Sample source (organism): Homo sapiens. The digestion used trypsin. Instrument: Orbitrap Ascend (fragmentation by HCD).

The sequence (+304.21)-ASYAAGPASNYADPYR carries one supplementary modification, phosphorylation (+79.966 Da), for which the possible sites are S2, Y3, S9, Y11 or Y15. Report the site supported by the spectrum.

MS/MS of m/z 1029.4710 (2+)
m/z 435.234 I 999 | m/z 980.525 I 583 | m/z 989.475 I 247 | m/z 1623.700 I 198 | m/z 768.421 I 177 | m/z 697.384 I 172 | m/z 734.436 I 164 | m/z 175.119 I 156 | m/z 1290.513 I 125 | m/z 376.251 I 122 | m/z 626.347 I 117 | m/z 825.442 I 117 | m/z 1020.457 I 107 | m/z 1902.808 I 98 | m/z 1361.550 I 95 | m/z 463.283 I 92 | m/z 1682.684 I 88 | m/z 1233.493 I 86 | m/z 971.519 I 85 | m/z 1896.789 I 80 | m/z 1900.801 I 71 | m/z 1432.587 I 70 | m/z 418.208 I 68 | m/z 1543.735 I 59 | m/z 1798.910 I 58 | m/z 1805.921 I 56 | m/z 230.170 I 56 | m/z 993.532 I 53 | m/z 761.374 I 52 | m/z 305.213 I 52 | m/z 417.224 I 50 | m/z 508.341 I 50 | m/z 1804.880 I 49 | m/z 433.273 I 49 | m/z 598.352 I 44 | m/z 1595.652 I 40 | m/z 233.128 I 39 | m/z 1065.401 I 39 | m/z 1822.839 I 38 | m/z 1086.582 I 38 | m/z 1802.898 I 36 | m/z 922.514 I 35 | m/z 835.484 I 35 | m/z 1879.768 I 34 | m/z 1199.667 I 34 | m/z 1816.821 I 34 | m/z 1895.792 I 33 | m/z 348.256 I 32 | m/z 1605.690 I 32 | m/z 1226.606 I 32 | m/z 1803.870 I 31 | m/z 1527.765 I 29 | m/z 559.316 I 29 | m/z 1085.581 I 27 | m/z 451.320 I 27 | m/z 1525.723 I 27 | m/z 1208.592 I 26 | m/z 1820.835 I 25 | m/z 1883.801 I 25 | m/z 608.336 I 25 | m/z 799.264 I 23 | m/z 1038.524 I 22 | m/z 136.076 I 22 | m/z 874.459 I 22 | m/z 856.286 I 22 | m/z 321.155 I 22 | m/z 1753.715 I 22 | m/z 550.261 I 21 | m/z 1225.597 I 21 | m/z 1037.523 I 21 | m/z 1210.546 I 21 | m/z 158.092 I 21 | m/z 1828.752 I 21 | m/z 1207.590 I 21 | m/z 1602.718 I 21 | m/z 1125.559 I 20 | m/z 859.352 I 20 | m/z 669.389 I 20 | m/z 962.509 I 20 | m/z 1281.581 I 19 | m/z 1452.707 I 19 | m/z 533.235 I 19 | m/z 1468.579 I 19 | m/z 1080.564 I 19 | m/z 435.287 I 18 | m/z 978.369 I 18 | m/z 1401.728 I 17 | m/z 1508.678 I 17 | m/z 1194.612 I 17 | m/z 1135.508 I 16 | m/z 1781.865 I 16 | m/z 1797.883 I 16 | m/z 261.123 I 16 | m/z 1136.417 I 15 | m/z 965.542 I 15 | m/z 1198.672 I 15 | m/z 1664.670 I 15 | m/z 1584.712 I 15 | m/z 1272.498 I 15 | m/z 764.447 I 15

Localization to Y11 is in line with y7 at 978.369, b9 at 1080.564 and b10 at 1194.612; localization to S9 is not. y3 at 435.234, y4 at 550.261 and b13 at 1623.700 can be matched with the modification on Y11, but not with it on Y15. Y11, not Y3, is consistent with b4 at 697.384, b5 at 768.421 and y11 at 1290.513. Site = Y11; peptide = (+304.21)-ASYAAGPASNY(+79.97)ADPYR.

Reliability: 99%
Fragment matches: 175.12 y1 +R | 435.23 y3 +PY | 550.26 y4 +D | 978.37 y7 +NY(+79.97)A | 1065.40 y8 +S | 1233.49 y10 +PA | 1290.51 y11 +G | 1361.55 y12 +A | 1432.59 y13 +A | 1595.65 y14 +Y | 1682.68 y15 +S | 376.25 b1 +(+304.21)-A | 463.28 b2 +S | 626.35 b3 +Y | 697.38 b4 +A | 768.42 b5 +A | 825.44 b6 +G | 993.53 b8 +PA | 1080.56 b9 +S | 1194.61 b10 +N | 1508.68 b12 +Y(+79.97)A | 1623.70 b13 +D | 1883.80 b15 +PY | 158.09 y1-NH3 | 321.16 y2-NH3 | 417.22 y3-H2O | 418.21 y3-NH3 | 533.24 y4-NH3 | 1272.50 y11-H2O | 1664.67 y15-H2O | 608.34 b3-H2O | 1605.69 b13-H2O | 348.26 a1 | 435.29 a2 | 598.35 a3 | 669.39 a4 | 965.54 a8 | 1020.46 p-H2O++ | 233.13 internal PY-CO | 261.12 internal PY | 136.08 immonium Y | 305.21 whole tag